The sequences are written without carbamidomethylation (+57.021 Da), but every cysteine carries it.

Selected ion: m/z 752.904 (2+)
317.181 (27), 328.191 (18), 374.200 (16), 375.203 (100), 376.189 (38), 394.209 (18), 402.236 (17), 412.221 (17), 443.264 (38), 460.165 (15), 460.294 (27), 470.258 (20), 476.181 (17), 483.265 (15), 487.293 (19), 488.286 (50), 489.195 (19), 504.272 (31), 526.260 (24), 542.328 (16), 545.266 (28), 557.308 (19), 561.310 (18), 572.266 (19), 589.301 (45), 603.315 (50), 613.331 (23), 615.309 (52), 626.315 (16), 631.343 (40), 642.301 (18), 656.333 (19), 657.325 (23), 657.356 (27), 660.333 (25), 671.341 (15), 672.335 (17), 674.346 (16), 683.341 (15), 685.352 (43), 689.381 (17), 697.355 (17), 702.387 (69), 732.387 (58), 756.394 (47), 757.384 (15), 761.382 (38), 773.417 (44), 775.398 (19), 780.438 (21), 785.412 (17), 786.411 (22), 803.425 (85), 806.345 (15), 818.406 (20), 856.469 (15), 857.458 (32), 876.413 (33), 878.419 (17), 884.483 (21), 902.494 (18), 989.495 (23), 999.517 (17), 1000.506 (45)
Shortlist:
  LNFIDVATGSLGQGI - 0.50
  LNFIDVATGSLGQGL - 0.50
The sequence fits with Ile and with Leu.
Matched peaks, taking the likeliest candidate: 375.203 -> b3; 803.425 -> y9; 702.387 -> b6; 732.387 -> y8; 488.286 -> b4; 603.315 -> b5; 756.394 -> b7-NH3; 1000.506 -> b10-H2O; 773.417 -> b7; 685.352 -> b6-NH3; 631.343 -> y7; 376.189 -> internal FID; 460.294 -> a4; 317.181 -> y3; 613.331 -> y7-H2O; 786.411 -> y9-NH3; 884.483 -> y10-H2O; 470.258 -> y5-NH3; 487.293 -> y5; 902.494 -> y10; 785.412 -> y9-H2O; 999.517 -> y11-H2O; 374.200 -> y4; 856.469 -> b8-H2O

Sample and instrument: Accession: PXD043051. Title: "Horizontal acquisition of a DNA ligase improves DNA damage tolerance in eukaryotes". Sample: Adineta vaga. Experimental condition: material: whole animal soluble protein extract. The proteins were cleaved with trypsin. Run on timsTOF Pro.